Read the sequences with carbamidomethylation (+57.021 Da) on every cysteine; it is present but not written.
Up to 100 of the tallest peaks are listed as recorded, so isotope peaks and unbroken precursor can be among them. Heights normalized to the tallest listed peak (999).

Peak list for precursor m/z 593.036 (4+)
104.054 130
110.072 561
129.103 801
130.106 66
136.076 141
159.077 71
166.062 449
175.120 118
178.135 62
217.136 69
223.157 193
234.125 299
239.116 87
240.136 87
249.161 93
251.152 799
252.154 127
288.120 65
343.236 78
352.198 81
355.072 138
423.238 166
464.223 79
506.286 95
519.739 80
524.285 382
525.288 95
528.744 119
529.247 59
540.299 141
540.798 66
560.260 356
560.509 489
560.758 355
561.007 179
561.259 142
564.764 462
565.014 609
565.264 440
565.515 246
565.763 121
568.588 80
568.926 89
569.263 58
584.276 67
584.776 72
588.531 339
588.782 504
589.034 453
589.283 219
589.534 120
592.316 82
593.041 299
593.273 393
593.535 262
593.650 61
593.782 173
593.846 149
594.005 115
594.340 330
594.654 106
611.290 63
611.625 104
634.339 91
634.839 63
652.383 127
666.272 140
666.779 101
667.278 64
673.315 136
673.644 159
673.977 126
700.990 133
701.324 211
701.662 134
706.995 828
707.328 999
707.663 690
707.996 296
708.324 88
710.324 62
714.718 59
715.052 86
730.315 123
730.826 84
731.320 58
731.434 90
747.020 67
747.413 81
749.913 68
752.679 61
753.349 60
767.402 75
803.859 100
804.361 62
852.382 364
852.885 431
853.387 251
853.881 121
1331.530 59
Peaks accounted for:
m/z 175.120: y1 +R
m/z 423.238: y3 +FT
m/z 524.285: y4 +T
m/z 652.383: y5 +K
m/z 767.402: y6 +D
m/z 464.223: y7^2+ +C
m/z 528.744: y8^2+ +E
m/z 1331.530: y10 +CD
m/z 666.272: y10^2+
m/z 730.315: y11^2+ +K
m/z 803.859: y12^2+ +F
m/z 852.382: y13^2+ +P
m/z 568.588: y13^3+
m/z 611.290: y14^3+ +K
m/z 673.315: y16^3+ +GE
m/z 706.995: y17^3+ +T
m/z 752.679: y18^3+ +H
m/z 564.764: y18^4+
m/z 251.152: b2 +IH
m/z 352.198: b3 +T
m/z 519.739: y8-18^2+
m/z 223.157: a2
m/z 588.531: prec-18^4+
m/z 588.782: prec-17^4+
m/z 159.077: internal TG
m/z 239.116: internal HT
m/z 288.120: internal TGE
m/z 110.072: immonium H
m/z 252.154: b2 isotope
m/z 525.288: y4 isotope
m/z 529.247: y8^2+ isotope
m/z 565.014: y18^4+ isotope
m/z 565.264: y18^4+ 2nd isotope
m/z 565.515: y18^4+ 3rd isotope
m/z 568.926: y13^3+ isotope
m/z 569.263: y13^3+ 2nd isotope
m/z 589.034: prec-17^4+ isotope
m/z 589.283: prec-17^4+ 2nd isotope
m/z 589.534: prec-17^4+ 3rd isotope
m/z 611.625: y14^3+ isotope
m/z 666.779: y10^2+ isotope
m/z 667.278: y10^2+ 2nd isotope
m/z 673.644: y16^3+ isotope
m/z 673.977: y16^3+ 2nd isotope
m/z 707.328: y17^3+ isotope
m/z 707.663: y17^3+ 2nd isotope
m/z 707.996: y17^3+ 3rd isotope
m/z 804.361: y12^2+ isotope
m/z 852.885: y13^2+ isotope
m/z 853.387: y13^2+ 2nd isotope
Proposed peptide: IHTGEKPFKCDECDKTFTR
Conf.: 99%
PTMs: only the fixed ones
Molecular formula: C101H157N29O33S2
Theoretical neutral mass: 2368.0940 Da
Intensity explained: 60%
Protein: Zinc finger protein 184 (ZNF184, Q99676)
Species: Homo sapiens
Precursor neutral mass: 2368.115 Da
Order not shown by the fragments: G4-E5, C10-D11, F17-T18

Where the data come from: The material is from Homo sapiens. Sample conditions: extract: whole proteome; method: triplex SILAC (light/medium/heavy), basic reversed-phase fractionation, Q Exactive; silac mix: light DMSO, medium lenalidomide 1 uM, heavy lenalidomide 10 uM; fraction: 22. The digest was prepared with trypsin. Fragmentation technique: HCD.